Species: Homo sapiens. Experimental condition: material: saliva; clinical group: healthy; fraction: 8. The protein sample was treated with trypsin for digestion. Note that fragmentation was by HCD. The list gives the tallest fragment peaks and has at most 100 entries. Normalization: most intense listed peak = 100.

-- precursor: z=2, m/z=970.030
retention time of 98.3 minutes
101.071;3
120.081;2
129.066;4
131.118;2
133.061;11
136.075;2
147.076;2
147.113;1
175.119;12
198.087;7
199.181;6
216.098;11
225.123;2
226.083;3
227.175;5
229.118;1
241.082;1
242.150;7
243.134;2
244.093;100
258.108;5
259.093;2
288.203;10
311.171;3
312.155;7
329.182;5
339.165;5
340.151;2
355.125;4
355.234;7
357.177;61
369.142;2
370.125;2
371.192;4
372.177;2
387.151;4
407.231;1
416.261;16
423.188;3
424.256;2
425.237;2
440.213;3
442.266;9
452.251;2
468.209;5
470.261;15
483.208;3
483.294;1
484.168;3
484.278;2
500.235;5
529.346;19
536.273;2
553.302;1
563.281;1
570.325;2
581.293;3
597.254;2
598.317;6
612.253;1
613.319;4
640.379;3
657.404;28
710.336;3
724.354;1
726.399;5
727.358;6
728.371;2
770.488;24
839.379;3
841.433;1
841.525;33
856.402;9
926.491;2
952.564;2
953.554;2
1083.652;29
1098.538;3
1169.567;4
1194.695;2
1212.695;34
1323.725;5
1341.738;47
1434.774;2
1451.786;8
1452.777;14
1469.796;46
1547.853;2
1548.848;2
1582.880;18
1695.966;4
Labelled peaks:
175.119: y1 +R
288.203: y2 +L
416.261: y3 +Q
529.346: y4 +L
657.404: y5 +Q
770.488: y6 +L
841.525: y7 +A
1083.652: y9 +LE
1212.695: y10 +E
1341.738: y11 +E
1469.796: y12 +Q
1582.880: y13 +L
1695.966: y14 +L
244.093: b2 +NQ(deam)
357.177: b3 +L
470.261: b4 +L
598.317: b5 +Q
727.358: b6 +E
856.402: b7 +E
1098.538: b9 +LE
1169.567: b10 +A
640.379: y5-NH3
952.564: y8-H2O
1194.695: y10-H2O
1323.725: y11-H2O
1451.786: y12-H2O
1452.777: y12-NH3
726.399: y12-H2O^2
226.083: b2-H2O
339.165: b3-H2O
340.151: b3-NH3
452.251: b4-H2O
581.293: b5-NH3
710.336: b6-NH3
839.379: b7-NH3
216.098: a2
329.182: a3
442.266: a4
570.325: a5
199.181: int LL-CO
227.175: int LL
241.082: int EE-H2O
242.150: int LQ
243.134: int Q(deam)L
258.108: int QE
259.093: int EE
355.234: int LLQ
369.142: int QEE-H2O
371.192: int LQE
372.177: int EEL
387.151: int QEE
483.294: int LQLQ
484.278: int Q(deam)LLQ
500.235: int LQEE
101.071: immonium Q
Candidate peptides:
* NQ(deam)LLQEELEALQLQLR: low, 60%
* N(deam)QLLQEELEALQLQLR: low, 40%
Protein match: Periplakin (PPL, O60437)
Residues: 964-979
Measured neutral mass: 1938.045 Da